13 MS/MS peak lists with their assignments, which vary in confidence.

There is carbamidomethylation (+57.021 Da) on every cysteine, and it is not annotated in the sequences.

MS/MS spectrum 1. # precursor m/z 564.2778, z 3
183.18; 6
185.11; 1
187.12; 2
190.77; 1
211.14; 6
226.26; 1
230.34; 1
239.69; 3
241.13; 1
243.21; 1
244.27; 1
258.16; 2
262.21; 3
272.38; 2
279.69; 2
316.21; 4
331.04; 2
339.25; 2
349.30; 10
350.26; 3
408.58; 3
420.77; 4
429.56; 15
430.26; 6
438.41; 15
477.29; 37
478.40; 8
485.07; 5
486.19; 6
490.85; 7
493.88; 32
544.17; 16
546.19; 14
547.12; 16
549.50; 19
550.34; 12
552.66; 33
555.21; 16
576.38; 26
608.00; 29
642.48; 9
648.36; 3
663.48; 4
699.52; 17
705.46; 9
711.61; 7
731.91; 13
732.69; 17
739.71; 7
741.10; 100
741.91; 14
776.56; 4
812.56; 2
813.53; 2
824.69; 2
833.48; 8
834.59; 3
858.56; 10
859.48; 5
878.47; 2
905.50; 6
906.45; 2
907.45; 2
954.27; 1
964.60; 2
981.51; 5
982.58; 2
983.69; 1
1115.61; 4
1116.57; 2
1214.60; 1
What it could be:
1. (+26.02)-ALSRQEM(+15.99)QEVQSSR (0.80)
2. none of these (0.20)
Explained peaks:
a2: 183.18
b2: 211.14
y2: 262.21
y3: 349.30
y3+i: 350.26
b7-H2O²⁺: 420.77
b7²⁺: 429.56
y4: 477.29
y4+i: 478.40
y8²⁺: 490.85
b8²⁺: 493.88
b9-H2O²⁺: 549.50
y9²⁺: 555.21
y5: 576.38
b10²⁺: 608.00
y6: 705.46
y12-H2O²⁺: 731.91
y12²⁺: 741.10
y7: 833.48
y7+i: 834.59
b7: 858.56
b7+i: 859.48
b9: 1115.61
b9+i: 1116.57

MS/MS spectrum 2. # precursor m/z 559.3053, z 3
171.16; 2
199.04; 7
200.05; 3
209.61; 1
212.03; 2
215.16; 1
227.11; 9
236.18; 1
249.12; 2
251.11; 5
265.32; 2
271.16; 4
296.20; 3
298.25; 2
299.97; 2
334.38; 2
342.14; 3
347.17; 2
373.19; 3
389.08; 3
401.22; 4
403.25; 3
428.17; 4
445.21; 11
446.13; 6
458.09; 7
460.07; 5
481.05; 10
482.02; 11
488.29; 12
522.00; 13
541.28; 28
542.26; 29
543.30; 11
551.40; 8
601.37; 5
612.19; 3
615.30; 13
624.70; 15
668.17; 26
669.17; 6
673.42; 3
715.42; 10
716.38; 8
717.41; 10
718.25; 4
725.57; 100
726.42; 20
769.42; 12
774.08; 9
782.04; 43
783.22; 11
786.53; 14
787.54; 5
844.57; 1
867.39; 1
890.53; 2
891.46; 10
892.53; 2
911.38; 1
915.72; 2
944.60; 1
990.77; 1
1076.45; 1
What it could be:
1. (+26.02)-ISDSEGFKANLSLLR (0.65)
2. none of these (0.35)
Explained peaks:
a2: 199.04
b2: 227.11
y2-NH3: 271.16
b3: 342.14
y3: 401.22
b9²⁺: 481.05
y4: 488.29
y5: 601.37
b6 or y11-H2O²⁺: 615.30
y11²⁺: 624.70
y12²⁺: 668.17
y6: 715.42
y13²⁺: 725.57
y7: 786.53
y7+i: 787.54
b8: 890.53

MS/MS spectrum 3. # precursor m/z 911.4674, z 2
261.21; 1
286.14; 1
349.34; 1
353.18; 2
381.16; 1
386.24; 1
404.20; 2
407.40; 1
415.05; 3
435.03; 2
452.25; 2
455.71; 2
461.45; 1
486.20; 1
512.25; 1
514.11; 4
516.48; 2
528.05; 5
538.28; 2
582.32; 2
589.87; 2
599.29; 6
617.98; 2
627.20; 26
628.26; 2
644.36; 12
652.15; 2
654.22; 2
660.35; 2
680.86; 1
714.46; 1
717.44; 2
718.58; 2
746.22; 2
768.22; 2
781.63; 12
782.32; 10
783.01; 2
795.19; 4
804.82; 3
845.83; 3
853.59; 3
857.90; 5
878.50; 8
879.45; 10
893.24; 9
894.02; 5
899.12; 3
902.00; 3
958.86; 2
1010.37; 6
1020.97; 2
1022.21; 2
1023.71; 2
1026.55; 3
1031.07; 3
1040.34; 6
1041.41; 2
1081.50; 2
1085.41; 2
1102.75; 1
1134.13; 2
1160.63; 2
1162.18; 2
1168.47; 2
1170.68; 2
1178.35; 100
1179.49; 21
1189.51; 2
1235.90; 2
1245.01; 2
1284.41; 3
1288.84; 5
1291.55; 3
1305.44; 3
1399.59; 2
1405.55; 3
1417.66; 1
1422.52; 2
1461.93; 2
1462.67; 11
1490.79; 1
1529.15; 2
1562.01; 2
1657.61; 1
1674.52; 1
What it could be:
1. LFVGNLPADITE(+14.02)DEFK (0.85)
2. none of these (0.15)
Precursor mass error: +0.3 ppm | Share of listed intensity explained: 56% | Cleavages seen: 9 of 15 | Species: Homo sapiens
Explained peaks:
b5-NH3: 514.11
b6-NH3: 627.20
b6-NH3+i: 628.26
b6: 644.36
y14²⁺: 781.63
y6: 782.32
y8: 1010.37
b10: 1040.34
b10+i: 1041.41
y10: 1178.35
y10+i: 1179.49
b12: 1284.41
y11: 1291.55
b13: 1399.59
y12: 1405.55
y13: 1462.67

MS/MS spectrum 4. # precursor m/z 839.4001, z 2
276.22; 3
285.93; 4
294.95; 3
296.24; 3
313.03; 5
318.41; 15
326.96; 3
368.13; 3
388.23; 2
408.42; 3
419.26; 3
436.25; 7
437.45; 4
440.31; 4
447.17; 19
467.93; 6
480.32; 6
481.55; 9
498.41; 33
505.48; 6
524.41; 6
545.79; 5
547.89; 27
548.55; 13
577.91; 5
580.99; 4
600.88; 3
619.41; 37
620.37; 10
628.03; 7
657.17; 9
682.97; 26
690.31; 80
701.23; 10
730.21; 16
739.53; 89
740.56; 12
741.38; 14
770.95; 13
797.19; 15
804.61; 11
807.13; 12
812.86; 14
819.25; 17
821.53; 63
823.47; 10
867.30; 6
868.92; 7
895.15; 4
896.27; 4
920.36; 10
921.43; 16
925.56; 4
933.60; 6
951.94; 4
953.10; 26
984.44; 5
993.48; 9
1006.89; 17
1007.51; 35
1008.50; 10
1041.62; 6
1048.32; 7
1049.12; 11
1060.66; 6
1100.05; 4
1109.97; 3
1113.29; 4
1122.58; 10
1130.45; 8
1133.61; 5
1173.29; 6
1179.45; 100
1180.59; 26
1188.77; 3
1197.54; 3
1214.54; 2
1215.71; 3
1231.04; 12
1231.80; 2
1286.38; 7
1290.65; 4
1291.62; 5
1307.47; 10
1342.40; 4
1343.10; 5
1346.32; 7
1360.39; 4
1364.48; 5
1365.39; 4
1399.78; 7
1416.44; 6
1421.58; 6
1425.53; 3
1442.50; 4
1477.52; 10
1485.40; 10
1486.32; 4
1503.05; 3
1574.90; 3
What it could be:
1. LSLGQGDSTEAATEE(+14.02)R (0.75)
2. LSLGQGDSTEAATE(+14.02)ER (0.15)
Same sequence; the site is what is uncertain.
Species: Homo sapiens
Explained peaks for the leading candidate:
b3-H2O: 296.24
y2: 318.41
y3: 447.17
y5: 619.41
y5+i: 620.37
y13²⁺: 682.97
y6: 690.31
y14²⁺: 739.53
b8-NH3: 741.38
y7: 819.25
y8: 920.36
y9: 1007.51
y9+i: 1008.50
y10: 1122.58
b12: 1130.45
y11: 1179.45
y11+i: 1180.59
b13-NH3: 1214.54
y12: 1307.47
y13: 1364.48
y13+i: 1365.39
y14: 1477.52

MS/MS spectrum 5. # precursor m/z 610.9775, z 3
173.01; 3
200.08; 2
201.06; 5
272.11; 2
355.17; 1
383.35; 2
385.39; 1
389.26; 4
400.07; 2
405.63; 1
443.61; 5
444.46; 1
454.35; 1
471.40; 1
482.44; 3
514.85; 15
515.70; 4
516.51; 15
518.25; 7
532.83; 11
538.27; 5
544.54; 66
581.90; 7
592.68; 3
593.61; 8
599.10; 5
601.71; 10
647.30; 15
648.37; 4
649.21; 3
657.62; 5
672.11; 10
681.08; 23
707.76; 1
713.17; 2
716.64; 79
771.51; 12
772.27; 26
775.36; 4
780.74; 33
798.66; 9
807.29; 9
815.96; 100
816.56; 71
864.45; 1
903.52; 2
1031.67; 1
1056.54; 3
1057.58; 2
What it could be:
1. SLAQAEAEKQKEEAE(+14.02)R (0.75)
2. SLAQAEAEKQKEE(+14.02)AER (0.10)
3. none of these (0.15)
Same sequence; the site is what is uncertain.
Species: Homo sapiens
Explained peaks for the leading candidate:
a2: 173.01
b2: 201.06
b3: 272.11
y3: 389.26
b4: 400.07
y13-H2O³⁺: 514.85
y8²⁺: 516.51
y4: 518.25
y14³⁺: 544.54
b11²⁺: 592.68
y5: 647.30
b12²⁺: 657.62
y11-H2O²⁺: 672.11
y11²⁺: 681.08
y12²⁺: 716.64
y13-H2O²⁺: 771.51
y6: 775.36
y13²⁺: 780.74
y14-H2O²⁺ or y14-NH3²⁺: 807.29
y14²⁺: 815.96
b10: 1056.54
b10+i: 1057.58

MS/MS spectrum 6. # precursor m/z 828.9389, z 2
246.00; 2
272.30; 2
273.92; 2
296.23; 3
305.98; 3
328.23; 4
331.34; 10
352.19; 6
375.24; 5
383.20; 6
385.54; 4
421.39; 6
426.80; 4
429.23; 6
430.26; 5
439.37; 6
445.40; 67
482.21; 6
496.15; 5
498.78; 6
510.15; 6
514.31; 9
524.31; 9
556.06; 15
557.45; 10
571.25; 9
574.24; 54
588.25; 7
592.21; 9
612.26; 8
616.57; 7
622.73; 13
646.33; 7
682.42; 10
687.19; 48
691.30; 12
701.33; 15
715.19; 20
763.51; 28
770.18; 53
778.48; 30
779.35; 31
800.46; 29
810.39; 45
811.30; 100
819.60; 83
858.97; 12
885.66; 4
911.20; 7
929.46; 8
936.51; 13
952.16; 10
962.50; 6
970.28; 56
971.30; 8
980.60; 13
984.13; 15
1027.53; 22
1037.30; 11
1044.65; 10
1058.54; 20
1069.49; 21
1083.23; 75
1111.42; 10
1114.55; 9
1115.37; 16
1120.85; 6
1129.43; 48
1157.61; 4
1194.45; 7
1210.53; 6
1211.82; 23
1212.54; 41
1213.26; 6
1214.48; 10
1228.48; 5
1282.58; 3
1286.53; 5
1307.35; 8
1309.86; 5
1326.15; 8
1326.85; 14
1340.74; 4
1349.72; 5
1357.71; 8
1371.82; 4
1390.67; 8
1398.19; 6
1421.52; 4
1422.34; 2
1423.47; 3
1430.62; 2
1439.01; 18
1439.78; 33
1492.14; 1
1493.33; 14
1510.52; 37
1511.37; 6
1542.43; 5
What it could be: unknown

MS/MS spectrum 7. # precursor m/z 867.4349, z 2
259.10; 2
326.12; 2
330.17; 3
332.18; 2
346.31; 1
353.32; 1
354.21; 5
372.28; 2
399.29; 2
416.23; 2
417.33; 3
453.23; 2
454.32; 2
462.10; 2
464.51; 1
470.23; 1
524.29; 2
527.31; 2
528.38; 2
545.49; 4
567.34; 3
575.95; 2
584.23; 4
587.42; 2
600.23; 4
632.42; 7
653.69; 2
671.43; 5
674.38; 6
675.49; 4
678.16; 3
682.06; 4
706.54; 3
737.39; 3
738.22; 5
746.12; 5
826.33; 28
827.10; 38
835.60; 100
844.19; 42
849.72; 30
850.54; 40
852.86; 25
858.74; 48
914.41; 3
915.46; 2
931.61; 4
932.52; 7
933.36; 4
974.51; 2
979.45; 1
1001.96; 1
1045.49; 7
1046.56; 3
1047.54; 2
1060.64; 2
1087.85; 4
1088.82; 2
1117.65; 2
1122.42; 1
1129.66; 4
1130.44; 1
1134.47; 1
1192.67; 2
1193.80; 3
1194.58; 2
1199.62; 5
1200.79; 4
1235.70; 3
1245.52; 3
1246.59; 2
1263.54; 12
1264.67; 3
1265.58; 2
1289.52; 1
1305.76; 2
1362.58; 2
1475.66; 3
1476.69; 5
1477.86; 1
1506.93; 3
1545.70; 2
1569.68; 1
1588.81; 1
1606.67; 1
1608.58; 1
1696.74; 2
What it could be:
1. (+42.01)-SELVAM(+15.99)LEEEELRK (0.75)
2. none of these (0.25)
Explained peaks:
b3-H2O: 354.21
b3: 372.28
y3-NH3: 399.29
b5-H2O: 524.29
y4-H2O: 527.31
y4: 545.49
y10²⁺: 632.42
b6-H2O: 671.43
y5: 674.38
y11²⁺: 682.06
prec-H2O²⁺: 858.74
b8: 931.61
y7: 932.52
y7+i: 933.36
y8: 1045.49
y8+i: 1046.56
y9: 1192.67
y10-H2O: 1245.52
y10: 1263.54
y10+i: 1264.67
y12: 1475.66

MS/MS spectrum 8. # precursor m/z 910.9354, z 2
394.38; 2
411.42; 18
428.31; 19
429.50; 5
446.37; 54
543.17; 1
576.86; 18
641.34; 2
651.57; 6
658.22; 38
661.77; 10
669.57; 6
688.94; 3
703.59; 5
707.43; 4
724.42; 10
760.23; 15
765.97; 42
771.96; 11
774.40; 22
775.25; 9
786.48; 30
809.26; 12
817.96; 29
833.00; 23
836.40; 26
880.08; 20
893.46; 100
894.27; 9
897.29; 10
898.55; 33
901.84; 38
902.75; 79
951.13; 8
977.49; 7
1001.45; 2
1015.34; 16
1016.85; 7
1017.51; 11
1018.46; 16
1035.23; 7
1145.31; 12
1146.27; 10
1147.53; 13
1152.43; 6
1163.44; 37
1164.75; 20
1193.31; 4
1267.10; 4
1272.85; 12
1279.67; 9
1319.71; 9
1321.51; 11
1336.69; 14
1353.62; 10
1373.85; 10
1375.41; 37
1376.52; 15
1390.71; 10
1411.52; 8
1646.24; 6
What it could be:
1. SVSHGSNHTQKPDE(+14.02)QR (0.85)
2. none of these (0.15)
Precursor mass error: +0.1 ppm | Share of listed intensity explained: 45% | Cleavages seen: 8 of 15 | Species: Homo sapiens
Explained peaks:
y3: 446.37
y4-H2O: 543.17
y9²⁺: 576.86
y5: 658.22
y13²⁺: 774.40
y6: 786.48
y14²⁺: 817.96
y7-NH3: 897.29
prec-H2O²⁺: 901.84
prec-NH3²⁺: 902.75
y8: 1015.34
b10-H2O: 1017.51
b10-NH3: 1018.46
b10: 1035.23
y9: 1152.43
b11: 1163.44
y11: 1353.62
b13: 1375.41
b13+i: 1376.52

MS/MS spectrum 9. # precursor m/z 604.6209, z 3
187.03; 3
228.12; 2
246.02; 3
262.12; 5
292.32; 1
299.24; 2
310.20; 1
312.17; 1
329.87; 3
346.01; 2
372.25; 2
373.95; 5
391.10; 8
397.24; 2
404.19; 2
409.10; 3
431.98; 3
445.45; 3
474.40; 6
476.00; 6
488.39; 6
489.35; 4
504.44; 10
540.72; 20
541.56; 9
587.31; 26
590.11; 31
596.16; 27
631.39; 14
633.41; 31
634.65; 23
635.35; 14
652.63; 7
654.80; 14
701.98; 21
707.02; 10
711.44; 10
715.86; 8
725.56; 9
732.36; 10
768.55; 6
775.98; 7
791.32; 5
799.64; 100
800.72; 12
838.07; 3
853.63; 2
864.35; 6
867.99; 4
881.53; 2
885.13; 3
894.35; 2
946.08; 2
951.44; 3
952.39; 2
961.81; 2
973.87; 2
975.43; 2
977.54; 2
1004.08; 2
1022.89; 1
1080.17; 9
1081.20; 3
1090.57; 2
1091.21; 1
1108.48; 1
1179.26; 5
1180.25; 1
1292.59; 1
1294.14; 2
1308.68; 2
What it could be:
1. DVDE(+14.02)AYMNKVELESR (0.85)
2. none of these (0.15)
Precursor mass error: +0.1 ppm | Share of listed intensity explained: 48% | Cleavages seen: 7 of 14 | Species: Homo sapiens
Explained peaks:
a2: 187.03
y2: 262.12
y3: 391.10
y4: 504.44
b9²⁺: 540.72
b10²⁺: 590.11
y5: 633.41
b11²⁺: 654.80
b6: 707.02
b12²⁺: 711.44
y6: 732.36
b13²⁺: 775.98
y13²⁺: 799.64
b9: 1080.17
b9+i: 1081.20

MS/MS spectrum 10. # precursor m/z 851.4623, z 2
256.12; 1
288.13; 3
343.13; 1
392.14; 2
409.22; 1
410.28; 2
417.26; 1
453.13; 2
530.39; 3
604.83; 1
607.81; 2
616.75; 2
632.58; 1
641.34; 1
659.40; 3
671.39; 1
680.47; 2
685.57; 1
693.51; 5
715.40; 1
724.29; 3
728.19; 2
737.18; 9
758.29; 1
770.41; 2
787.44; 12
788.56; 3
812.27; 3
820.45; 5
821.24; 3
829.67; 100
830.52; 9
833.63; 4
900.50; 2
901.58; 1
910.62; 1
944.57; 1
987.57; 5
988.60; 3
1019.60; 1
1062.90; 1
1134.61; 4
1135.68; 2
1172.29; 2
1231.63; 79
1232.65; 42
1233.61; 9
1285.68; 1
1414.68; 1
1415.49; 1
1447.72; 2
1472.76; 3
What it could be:
1. (+26.02)-TQSKPFSIQELELR (0.85)
2. none of these (0.15)
Precursor mass error: +0.2 ppm | Share of listed intensity explained: 48% | Cleavages seen: 10 of 13 | Species: Homo sapiens
Explained peaks:
y2: 288.13
y3: 417.26
y4: 530.39
y5: 659.40
y11²⁺: 680.47
b6: 715.40
y6: 787.44
y6+i: 788.56
y7: 900.50
y7+i: 901.58
y8: 987.57
y8+i: 988.60
y9: 1134.61
y9+i: 1135.68
y10: 1231.63
y10+i: 1232.65
b11: 1285.68
b12: 1414.68
b12+i: 1415.49

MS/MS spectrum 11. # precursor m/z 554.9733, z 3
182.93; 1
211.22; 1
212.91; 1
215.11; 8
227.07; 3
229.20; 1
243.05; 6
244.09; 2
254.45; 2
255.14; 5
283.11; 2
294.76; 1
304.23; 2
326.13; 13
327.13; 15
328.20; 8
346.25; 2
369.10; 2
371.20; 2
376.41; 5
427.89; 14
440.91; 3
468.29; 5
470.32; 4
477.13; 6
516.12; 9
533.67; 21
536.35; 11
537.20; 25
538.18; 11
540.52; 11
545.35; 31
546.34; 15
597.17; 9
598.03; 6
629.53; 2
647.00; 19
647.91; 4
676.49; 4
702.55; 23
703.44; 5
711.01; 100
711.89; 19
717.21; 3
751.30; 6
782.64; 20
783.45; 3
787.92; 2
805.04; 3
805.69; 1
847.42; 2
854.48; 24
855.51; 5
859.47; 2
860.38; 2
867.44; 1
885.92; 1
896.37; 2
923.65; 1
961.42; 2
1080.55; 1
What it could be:
1. VE(+14.02)QVLSLEPQHELK (0.90)
Precursor mass error: -0.5 ppm | Share of listed intensity explained: 40% | Cleavages seen: 8 of 13 | Species: Homo sapiens
Explained peaks:
a2: 215.11
b2: 243.05
y6²⁺: 376.41
y7²⁺: 440.91
b4: 470.32
y13-H2O³⁺: 516.12
y10²⁺: 597.17
y11²⁺: 647.00
b12²⁺: 702.55
y12²⁺: 711.01
y6: 751.30
y13²⁺: 782.64
y9: 1080.55

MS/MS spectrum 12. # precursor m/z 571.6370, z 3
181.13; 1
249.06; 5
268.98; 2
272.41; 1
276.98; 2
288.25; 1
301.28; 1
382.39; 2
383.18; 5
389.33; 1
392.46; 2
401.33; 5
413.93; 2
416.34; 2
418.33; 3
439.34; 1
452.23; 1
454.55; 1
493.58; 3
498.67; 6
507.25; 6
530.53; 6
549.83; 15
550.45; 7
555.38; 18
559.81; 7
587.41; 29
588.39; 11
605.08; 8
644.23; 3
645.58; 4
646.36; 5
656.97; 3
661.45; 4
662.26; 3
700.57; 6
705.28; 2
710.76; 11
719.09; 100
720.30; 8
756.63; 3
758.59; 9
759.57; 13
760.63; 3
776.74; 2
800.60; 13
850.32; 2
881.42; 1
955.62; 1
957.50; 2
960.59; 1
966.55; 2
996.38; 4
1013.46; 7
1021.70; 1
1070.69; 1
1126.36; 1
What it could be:
1. LYDLNHNE(+14.02)IGELIR (0.85)
2. none of these (0.15)
Precursor mass error: -0.1 ppm | Share of listed intensity explained: 58% | Cleavages seen: 9 of 13 | Species: Homo sapiens
Explained peaks:
a2: 249.06
y3: 401.33
b8²⁺: 507.25
y4: 530.53
y5: 587.41
y5+i: 588.39
y10²⁺: 605.08
b11²⁺: 656.97
y11²⁺: 661.45
y6: 700.57
y12-NH3²⁺: 710.76
y12²⁺: 719.09
y13²⁺: 800.60
y8: 957.50
b8: 1013.46

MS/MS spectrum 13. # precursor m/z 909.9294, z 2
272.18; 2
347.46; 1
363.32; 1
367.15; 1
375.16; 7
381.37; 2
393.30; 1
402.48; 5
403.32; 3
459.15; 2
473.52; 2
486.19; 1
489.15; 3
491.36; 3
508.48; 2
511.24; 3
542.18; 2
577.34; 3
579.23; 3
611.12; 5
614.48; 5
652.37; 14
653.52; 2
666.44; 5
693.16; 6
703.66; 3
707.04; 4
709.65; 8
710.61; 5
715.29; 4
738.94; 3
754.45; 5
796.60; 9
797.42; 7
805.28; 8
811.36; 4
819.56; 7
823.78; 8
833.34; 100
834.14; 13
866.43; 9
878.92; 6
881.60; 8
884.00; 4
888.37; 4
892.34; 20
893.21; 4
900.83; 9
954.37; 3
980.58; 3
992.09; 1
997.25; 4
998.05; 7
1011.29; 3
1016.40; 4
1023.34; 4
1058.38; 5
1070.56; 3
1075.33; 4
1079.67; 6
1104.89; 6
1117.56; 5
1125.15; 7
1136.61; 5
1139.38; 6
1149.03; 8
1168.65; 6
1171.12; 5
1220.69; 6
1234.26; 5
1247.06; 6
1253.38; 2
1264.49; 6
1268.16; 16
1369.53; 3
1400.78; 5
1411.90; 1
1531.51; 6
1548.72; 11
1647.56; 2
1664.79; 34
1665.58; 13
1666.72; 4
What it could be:
1. GPPPTTEE(+14.02)EASGPPGEPR (0.50)
2. GPPPTTE(+14.02)EEASGPPGEPR (0.30)
3. GPPPTTEEE(+14.02)ASGPPGEPR (0.10)
Same sequence; the site is what is uncertain.
Species: Homo sapiens
Explained peaks for the leading candidate:
y2: 272.18
y6: 652.37
y6+i: 653.52
y7: 709.65
y8: 796.60
b8-H2O: 805.28
y16-H2O²⁺ or b8: 823.78
y16²⁺: 833.34
y17²⁺: 881.60
prec-H2O²⁺: 900.83
b10: 1023.34
b13: 1264.49
y13: 1369.53
b15-H2O: 1400.78
y16: 1664.79

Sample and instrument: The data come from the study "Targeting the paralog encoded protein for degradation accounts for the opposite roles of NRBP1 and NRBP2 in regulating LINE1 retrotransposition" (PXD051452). Organism of origin: Homo sapiens. The proteins had been digested by trypsin. Fragment tolerance: 0.5 m/z.